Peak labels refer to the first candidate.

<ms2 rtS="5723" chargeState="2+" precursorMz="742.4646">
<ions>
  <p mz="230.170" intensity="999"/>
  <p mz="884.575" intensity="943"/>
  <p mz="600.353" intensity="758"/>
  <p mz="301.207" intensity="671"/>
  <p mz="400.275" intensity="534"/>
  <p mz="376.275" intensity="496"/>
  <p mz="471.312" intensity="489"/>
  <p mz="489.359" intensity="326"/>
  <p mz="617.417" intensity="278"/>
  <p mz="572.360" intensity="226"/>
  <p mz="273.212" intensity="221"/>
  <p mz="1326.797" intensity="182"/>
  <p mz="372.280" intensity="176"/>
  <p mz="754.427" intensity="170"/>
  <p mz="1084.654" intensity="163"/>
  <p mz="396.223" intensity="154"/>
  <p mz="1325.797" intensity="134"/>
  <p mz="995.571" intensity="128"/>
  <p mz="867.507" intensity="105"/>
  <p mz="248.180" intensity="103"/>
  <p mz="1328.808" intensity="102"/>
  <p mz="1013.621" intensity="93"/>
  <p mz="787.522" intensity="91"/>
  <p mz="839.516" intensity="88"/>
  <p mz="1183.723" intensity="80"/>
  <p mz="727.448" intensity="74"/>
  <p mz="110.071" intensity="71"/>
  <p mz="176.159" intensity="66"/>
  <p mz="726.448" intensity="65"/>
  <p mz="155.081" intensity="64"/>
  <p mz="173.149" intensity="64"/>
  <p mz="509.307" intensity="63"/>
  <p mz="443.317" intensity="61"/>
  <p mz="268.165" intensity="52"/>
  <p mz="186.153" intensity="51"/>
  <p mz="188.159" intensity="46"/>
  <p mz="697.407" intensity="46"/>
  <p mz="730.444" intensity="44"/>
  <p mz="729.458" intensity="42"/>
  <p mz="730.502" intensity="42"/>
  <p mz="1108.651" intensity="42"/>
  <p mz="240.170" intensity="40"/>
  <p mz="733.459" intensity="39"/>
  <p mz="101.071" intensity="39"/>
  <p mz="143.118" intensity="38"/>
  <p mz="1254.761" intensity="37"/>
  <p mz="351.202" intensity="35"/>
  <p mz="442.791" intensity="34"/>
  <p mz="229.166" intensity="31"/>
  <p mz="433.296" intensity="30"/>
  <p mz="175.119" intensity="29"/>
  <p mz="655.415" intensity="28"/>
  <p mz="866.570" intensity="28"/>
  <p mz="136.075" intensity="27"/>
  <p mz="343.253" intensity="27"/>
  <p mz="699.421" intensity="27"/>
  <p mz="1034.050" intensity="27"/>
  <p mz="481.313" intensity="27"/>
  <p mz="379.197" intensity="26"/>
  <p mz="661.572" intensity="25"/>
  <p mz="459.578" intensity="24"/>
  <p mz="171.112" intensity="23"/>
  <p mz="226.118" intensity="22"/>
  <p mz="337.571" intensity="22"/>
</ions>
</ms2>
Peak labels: 101.071 [immonium Q], 143.118 [internal VA-CO], 155.081 [internal PG], 171.112 [internal VA], 230.170 [cleaved tag], 268.165 [internal PGI], 273.212 [a1], 301.207 [b1], 372.280 [a2], 376.275 [y1], 396.223 [internal PGIQ], 400.275 [b2], 442.791 [y6++], 443.317 [a3], 471.312 [b3], 489.359 [y2], 509.307 [internal PGIQL], 572.360 [a4], 600.353 [b4], 617.417 [y3], 697.407 [b5], 730.502 [y4], 733.459 [parent-H2O++], 754.427 [b6], 787.522 [y5], 839.516 [a7], 867.507 [b7], 884.575 [y6], 995.571 [b8], 1013.621 [y7], 1084.654 [y8], 1108.651 [b9], 1183.723 [y9]
Assignment: [+229.1629]-AVAEPGIQLK[+229.1629], 99%
Modified residues: a TMT 6/10/11-plex tag on the N-terminus and a TMT 6/10/11-plex tag on K10
Formula: C62[13C]8H120N14[15N]2O18
Intensity explained: 83%
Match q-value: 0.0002
Order taken from the database: none

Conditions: The sample analysed here came from Mus musculus. Sample details: material: primary lung fibroblasts; tmt channels: control, hypoosmotic, hyperosmotic, low temperature, high temperature (duplicates) mixed in one run. The protein sample was treated with trypsin for digestion. MS instrument: Q Exactive | fragmentation: HCD.